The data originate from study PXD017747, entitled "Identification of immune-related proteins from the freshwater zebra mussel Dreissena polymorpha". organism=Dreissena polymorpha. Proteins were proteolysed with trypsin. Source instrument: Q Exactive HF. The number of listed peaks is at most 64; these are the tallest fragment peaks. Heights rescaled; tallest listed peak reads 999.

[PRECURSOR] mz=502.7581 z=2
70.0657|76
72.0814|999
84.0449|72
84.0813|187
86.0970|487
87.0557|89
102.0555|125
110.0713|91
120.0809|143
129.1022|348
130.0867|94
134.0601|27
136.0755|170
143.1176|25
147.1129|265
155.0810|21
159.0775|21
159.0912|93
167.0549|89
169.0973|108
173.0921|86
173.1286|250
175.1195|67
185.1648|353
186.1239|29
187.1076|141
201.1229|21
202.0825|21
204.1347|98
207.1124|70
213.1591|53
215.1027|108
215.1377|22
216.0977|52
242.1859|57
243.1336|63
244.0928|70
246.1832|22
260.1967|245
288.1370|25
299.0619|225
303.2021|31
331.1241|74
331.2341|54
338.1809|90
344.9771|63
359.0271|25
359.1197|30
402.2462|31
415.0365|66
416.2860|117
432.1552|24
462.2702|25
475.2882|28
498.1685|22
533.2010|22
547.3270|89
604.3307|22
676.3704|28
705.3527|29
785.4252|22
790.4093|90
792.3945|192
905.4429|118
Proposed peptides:
* VDNEMGVLK (firm, 99%)
Calculated mass: 1003.5008 Da
Error: +0.8 ppm
Explained intensity: 62%
Taxon: Dreissena polymorpha
Order not shown by the fragments: G6-V7
Fragment annotation: immonium V = 72.08; immonium E-H2O = 84.04; immonium K-NH3 = 84.08; immonium L/I = 86.10; immonium N = 87.06; immonium E = 102.06; y1-H2O = 129.10; y1-NH3 = 130.09; y1 = 147.11; int. VL-CO = 185.16; a2 = 187.11; int. VL = 213.16; b2 = 215.10; int. NE-CO = 216.10; y2-H2O = 242.19; int. NE = 244.09; y2 = 260.20; int. MGV = 288.14; int. DNE = 359.12; y4 = 416.29; int. NEMG = 432.16; y5 = 547.33; y6 = 676.37; y7 = 790.41; y8 = 905.44